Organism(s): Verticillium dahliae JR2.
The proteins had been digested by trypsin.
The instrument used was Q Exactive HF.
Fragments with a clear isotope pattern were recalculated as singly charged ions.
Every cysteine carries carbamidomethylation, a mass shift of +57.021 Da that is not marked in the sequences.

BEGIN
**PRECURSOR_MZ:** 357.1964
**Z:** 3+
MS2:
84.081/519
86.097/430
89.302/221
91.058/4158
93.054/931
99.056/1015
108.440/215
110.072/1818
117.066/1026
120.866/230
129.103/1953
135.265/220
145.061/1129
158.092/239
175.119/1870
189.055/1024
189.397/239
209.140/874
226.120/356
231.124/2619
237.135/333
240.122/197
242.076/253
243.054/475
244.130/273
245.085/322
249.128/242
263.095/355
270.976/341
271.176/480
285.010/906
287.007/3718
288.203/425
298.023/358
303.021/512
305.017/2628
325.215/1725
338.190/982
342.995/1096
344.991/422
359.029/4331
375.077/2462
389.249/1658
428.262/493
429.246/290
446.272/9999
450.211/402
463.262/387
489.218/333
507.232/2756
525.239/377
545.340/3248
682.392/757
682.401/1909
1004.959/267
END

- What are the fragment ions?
  84.081 = imm(K-NH3) | 86.097 = imm(L/I) | 110.072 = imm(H) | 117.066 = a(2) | 145.061 = b(2) | 158.092 = y(1)-NH3 | 175.119 = y(1) | 209.140 = internal HV-CO | 237.135 = internal HV | 242.076 = b(3)-H2O | 244.130 = internal DK | 271.176 = y(2)-NH3 | 288.203 = y(2) | 338.190 = y(9) 3+ | 389.249 = y(3) | 428.262 = y(4)-H2O | 429.246 = y(4)-NH3 | 446.272 = y(4) | 463.262 = y(8) 2+ | 507.232 = b(5)-H2O | 525.239 = b(5) | 545.340 = y(5) | 682.401 = y(6)

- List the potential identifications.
  GSDKHVGTIR (very strong, 99%)